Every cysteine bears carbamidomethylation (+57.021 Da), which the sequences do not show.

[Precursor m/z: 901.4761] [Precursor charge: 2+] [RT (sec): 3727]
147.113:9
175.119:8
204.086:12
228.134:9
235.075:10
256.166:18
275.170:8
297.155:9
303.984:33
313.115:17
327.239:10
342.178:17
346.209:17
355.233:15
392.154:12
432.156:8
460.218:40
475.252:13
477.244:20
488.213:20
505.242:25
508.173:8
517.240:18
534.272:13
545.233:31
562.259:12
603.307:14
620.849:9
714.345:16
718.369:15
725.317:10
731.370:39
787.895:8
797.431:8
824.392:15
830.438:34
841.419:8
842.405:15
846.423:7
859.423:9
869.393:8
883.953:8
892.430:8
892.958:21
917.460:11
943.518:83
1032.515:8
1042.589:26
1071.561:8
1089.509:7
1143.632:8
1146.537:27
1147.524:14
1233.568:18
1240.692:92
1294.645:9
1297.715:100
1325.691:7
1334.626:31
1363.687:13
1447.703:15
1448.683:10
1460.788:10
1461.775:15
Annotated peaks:
| m/z | ion |
|---|---|
| 147.113 | y1 |
| 275.170 | y2 |
| 346.209 | y3 |
| 475.252 | y4 |
| 603.307 | y5 |
| 731.370 | y6 |
| 830.438 | y7 |
| 943.518 | y8 |
| 1042.589 | y9 |
| 1143.632 | y10 |
| 1240.692 | y11 |
| 620.849 | y11²⁺ |
| 1297.715 | y12 |
| 1460.788 | y13 |
| 228.134 | b3 |
| 342.178 | b4 |
| 505.242 | b5 |
| 562.259 | b6 |
| 859.423 | b9 |
| 714.345 | y6-NH3 |
| 488.213 | b5-NH3 |
| 545.233 | b6-NH3 |
| 841.419 | b9-H2O |
| 842.405 | b9-NH3 |
| 477.244 | a5 |
| 534.272 | a6 |
| 892.958 | prec-NH3²⁺ |
| 392.154 | int. GGNY |
Leading candidate: LGGNYGPTVLVQQEAQK [0.99]
Modifications: none | Chemical formula: C79H128N22O26 | Calculated mass: 1800.9370 Da | Error: +0.4 ppm | Share of listed intensity explained: 59% | Protein: Branched-chain-amino-acid aminotransferase, mitochondrial (BCAT2, Q5EA40) | Residues whose order the peaks leave open: L1-G3

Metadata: The biological material was derived from Bos taurus. The sample: material: testes parenchyma. Proteins were digested with trypsin. Instrument: Q Exactive (fragmentation by HCD).